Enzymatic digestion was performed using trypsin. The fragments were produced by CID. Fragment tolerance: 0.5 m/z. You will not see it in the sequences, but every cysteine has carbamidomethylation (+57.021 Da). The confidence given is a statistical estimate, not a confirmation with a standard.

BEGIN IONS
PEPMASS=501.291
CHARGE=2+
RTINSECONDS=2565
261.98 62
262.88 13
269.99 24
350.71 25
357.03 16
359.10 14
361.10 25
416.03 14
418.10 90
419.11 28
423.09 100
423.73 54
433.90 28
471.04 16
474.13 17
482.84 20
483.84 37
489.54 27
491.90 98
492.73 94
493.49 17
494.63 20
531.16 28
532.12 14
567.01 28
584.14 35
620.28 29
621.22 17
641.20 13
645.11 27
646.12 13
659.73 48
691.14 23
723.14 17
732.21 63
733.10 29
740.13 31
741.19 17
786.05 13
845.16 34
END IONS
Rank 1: GVLSNIGVSR
Est. probability: 99%
Theoretical neutral mass: 1000.5665 Da
Share of listed intensity explained: 58%
Bond coverage: 7 of 9
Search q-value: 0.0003
Measured neutral mass: 1000.567 Da
Peak labels: 261.98 = y2+; 269.99 = b3+; 357.03 = b4+; 361.10 = y3+; 418.10 = y4+; 419.11 = y4+ 13C; 423.09 = y8++; 471.04 = b5+; 491.90 = precursor-H2O++; 531.16 = y5+; 584.14 = b6+; 641.20 = b7+; 645.11 = y6+; 646.12 = y6+ 13C; 723.14 = b8-NH3+; 732.21 = y7+; 733.10 = y7+ 13C; 740.13 = b8+; 741.19 = b8+ 13C; 845.16 = y8+